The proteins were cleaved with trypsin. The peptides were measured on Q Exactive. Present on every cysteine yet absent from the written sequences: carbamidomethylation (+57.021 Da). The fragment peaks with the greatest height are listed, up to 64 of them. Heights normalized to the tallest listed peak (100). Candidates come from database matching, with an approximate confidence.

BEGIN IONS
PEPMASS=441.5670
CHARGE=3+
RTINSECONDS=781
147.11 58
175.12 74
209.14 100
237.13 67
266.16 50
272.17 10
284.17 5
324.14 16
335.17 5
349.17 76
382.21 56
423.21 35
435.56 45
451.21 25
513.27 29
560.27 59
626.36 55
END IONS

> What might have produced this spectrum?
HVWHHLTQHK
Assignment confidence: near certain, 99%
Close rivals: n/a

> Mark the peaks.
mz,ion
147.11,y1
284.17,y2
513.27,y4
626.36,y5
382.21,y6++
237.13,b2
423.21,b3
560.27,b4
349.17,b5++
266.16,y2-H2O
209.14,a2
435.56,precursor-H2O+++
324.14,internal-WH

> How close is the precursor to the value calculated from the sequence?
The calculated m/z is 441.5670, so the error is 0.0 ppm.

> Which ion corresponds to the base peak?
Assignment for m/z 209.14: a2, i.e. the first 2 residues (HV), charge 1+, minus CO.

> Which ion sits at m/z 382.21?
mz=382.21; ion=y6++; description=the last 6 residues (HLTQHK), charge 2+

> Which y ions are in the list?
y1, y2, y4, y5 and y6.